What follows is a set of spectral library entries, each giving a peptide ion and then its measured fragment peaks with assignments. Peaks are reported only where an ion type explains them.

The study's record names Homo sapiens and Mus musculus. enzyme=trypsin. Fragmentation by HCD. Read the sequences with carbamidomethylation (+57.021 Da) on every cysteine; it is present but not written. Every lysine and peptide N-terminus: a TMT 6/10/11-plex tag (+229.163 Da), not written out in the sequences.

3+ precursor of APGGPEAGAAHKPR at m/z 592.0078
110.071	9	imm H
158.092	4	y1-NH3
175.119	18	y1
212.103	5	int. PGG
227.104	5	int. PE
230.170	100	cleaved tag
255.145	7	y2-NH3
272.172	44	y2
273.213	41	a1
301.208	53	b1
383.750	8	y4²⁺
438.203	8	int. PGGPE
483.300	5	y7²⁺
495.325	6	int. HK
512.307	28	b4
518.818	14	y8²⁺
566.364	5	int. AHK
583.335	5	y9²⁺
629.428	7	y3
631.863	10	y10²⁺
660.381	10	y11²⁺
688.887	9	y12²⁺
728.902	8	y13-NH3²⁺
737.415	47	y13²⁺
766.505	5	y4
809.454	27	b7
837.529	7	y5
866.447	6	b8
908.584	6	y6
965.589	17	y7
1008.548	11	b10
1036.633	6	y8
1319.720	8	y11
Posterior probability: 0.99

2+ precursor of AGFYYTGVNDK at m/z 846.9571
136.075	3	imm Y
230.170	100	cleaved tag
273.213	10	a1
301.206	11	b1
330.232	3	a2
358.228	12	b2
376.276	31	y1
477.304	10	a3
505.301	12	b3
605.349	4	y3
640.366	5	a4
668.362	8	b4
761.439	6	y5
803.430	4	a5
831.419	4	b5
862.482	4	y6
1317.653	3	b10
1318.641	4	y9-NH3
Posterior probability: 0.99

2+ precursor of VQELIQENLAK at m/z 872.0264
230.169	100	cleaved tag
301.243	12	a1
329.238	14	b1
376.274	29	y1
429.303	3	a2
447.312	12	y2
457.295	10	b2
558.343	8	a3
560.396	6	y3
586.338	23	b3
674.436	8	y4
699.420	25	b4
803.474	9	y5
812.503	18	b5
863.019	5	parent-H2O²⁺
914.505	3	y6-NH3
931.538	13	y6
940.563	10	b6
1044.620	9	y7
1069.606	7	b7
1157.702	4	y8
1183.650	10	b8
1296.731	5	b9
1367.762	5	b10
1414.800	7	y10
Posterior probability: 0.99